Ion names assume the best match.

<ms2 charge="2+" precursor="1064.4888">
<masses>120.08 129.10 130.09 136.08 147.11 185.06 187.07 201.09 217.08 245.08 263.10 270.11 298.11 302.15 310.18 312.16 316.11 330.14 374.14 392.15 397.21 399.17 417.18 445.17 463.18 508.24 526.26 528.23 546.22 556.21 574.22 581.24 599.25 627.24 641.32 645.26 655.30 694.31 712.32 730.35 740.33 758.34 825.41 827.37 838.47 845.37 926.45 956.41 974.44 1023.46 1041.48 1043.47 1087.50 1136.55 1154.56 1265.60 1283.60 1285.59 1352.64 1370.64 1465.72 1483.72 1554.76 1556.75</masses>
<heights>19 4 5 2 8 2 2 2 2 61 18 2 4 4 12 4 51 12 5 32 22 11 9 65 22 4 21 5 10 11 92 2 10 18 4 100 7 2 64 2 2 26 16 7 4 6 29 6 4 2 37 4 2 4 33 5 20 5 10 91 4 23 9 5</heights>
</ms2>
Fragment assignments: 120.08 = F immonium | 129.10 = y1-H2O | 130.09 = y1-NH3 | 136.08 = Y immonium | 147.11 = y1 | 187.07 = int. GE | 201.09 = int. EA | 217.08 = int. SE | 245.08 = int. DE | 263.10 = int. FD | 298.11 = int. DEA-H2O | 302.15 = a3 | 310.18 = y2 | 316.11 = int. DEA | 374.14 = int. FDE-H2O | 392.15 = int. FDE | 397.21 = y3 | 417.18 = a4 | 445.17 = b4 | 463.18 = int. AFDE | 508.24 = y4-H2O | 526.26 = y4 | 546.22 = a5 | 556.21 = b5-H2O | 574.22 = b5 | 627.24 = b6-H2O | 645.26 = b6 | 655.30 = y5 | 694.31 = y6-H2O | 712.32 = y6 | 740.33 = b7-H2O | 758.34 = b7 | 825.41 = y7 | 827.37 = b8-H2O | 845.37 = b8 | 926.45 = y8 | 956.41 = b9-H2O | 1023.46 = y9-H2O | 1041.48 = y9 | 1087.50 = b10 | 1136.55 = y10-H2O | 1154.56 = y10 | 1265.60 = y11-H2O | 1283.60 = y11 | 1352.64 = y12-H2O | 1370.64 = y12 | 1465.72 = y13-H2O | 1483.72 = y13 | 1554.76 = y14
Peptide call: (-17.03)-QAFDEAISELDTLGEESYK
Probability: 99%
Formula: C93H138N20O37; Calculated mass: 2126.9532 Da; Precursor error: +4.6 ppm; Share of listed intensity explained: 93%; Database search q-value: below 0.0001; Precursor neutral mass: 2126.963 Da; Stretches of unproven order: Q1-D4

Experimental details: Source species: Arabidopsis thaliana. Recorded for this sample: strain: Col-0; genotype: wild type; material: seedlings (cotyledons); treatment: lincomycin; time: 6 days after sowing; extract: soluble protein fraction. Proteins were proteolysed with trypsin. The data come from Q Exactive.